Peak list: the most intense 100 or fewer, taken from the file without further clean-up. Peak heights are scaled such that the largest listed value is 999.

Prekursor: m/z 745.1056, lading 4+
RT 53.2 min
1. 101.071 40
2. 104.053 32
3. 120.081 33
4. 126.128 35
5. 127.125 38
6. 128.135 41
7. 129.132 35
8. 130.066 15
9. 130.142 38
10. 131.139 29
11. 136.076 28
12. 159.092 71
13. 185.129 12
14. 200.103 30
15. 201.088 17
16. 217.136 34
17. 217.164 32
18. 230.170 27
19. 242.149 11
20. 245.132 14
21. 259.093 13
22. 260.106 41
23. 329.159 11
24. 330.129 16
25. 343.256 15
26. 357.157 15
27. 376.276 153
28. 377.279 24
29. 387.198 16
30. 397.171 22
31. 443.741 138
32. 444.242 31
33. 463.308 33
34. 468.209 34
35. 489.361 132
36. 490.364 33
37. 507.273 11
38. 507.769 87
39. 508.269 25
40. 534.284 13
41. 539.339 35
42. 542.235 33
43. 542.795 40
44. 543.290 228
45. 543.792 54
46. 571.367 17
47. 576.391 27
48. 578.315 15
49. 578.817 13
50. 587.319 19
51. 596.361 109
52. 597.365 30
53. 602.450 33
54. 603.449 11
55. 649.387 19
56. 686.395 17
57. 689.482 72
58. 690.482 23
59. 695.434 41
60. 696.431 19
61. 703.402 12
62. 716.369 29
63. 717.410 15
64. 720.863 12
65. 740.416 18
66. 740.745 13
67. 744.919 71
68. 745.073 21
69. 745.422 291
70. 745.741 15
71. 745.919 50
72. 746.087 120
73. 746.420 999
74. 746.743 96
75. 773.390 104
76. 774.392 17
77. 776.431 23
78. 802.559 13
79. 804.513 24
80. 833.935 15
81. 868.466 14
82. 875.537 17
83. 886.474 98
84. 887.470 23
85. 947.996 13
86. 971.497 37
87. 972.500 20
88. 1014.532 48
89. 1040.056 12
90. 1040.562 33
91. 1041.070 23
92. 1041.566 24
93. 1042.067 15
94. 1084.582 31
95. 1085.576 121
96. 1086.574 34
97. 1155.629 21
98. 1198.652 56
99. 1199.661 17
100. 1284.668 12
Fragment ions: 376.276: y1; 539.339: y2; 596.361: y3; 695.434: y4; 357.157: b3; 542.235: b5; 329.159: a3; 101.071: imm(Q); 104.053: imm(M); 136.076: imm(Y); 159.092: imm(W); 230.170: intact tag; 126.128: reporter ion; 127.125: reporter ion; 128.135: reporter ion; 129.132: reporter ion; 130.142: reporter ion; 131.139: reporter ion; 377.279: y1 isotope; 597.365: y3 isotope; 696.431: y4 isotope
Match: (ac)-AGWNAYIDSLM(ox)ADGTC(cam)QDAAIVGYK(tmt), 0.90
Modified residues: acetylation on the N-terminus, oxidation on M11, carbamidomethylation on C16 and a TMT 6/10/11-plex tag on K25
Theoretical neutral mass: 2976.3837 Da
Mass error: +3.2 ppm
Taxon: Rattus norvegicus
Measured neutral mass: 2976.393 Da
Order not fixed by the main ion series: A1-W3, N4-A5, Y6-I21

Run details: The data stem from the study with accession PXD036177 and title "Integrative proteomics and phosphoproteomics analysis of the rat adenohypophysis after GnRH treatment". The sample was sourced from Rattus norvegicus. The sample: material: adenohypophysis; multiplexed conditions: negative control and GnRH (gonadorelin) treated. The proteins had been digested by trypsin. MS2 spectra: HCD, acquired on Q Exactive HF.